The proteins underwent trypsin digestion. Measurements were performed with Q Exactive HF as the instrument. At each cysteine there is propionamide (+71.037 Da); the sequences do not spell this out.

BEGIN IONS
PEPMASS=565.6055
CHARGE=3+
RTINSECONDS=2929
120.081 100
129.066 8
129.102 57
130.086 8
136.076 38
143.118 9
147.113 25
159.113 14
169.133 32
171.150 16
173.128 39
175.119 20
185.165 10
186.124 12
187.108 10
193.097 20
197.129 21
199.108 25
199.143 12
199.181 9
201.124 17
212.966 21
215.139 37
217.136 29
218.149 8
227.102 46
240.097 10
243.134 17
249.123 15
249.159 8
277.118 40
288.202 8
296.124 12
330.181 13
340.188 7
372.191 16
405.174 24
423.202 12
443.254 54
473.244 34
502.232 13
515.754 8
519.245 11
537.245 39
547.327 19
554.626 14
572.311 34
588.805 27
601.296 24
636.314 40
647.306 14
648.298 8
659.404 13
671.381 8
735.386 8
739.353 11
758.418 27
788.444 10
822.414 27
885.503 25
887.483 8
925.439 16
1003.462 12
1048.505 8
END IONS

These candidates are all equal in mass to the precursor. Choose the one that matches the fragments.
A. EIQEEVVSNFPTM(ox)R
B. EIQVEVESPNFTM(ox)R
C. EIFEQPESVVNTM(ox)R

EIFEQPESVVNTM(ox)R, candidate C.

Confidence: 99%
Fragment annotation: 175.119 (y1), 423.202 (y3), 537.245 (y4), 636.314 (y5), 735.386 (y6), 822.414 (y7), 1048.505 (y9), 243.134 (b2), 519.245 (b4), 647.306 (b5), 473.244 (y4-CH4SO), 572.311 (y5-CH4SO), 671.381 (y6-CH4SO), 758.418 (y7-CH4SO), 515.754 (y9-H2O^2), 372.191 (b3-H2O), 215.139 (a2), 405.174 (FEQ internal), 502.232 (FEQP internal), 120.081 (Imm-F)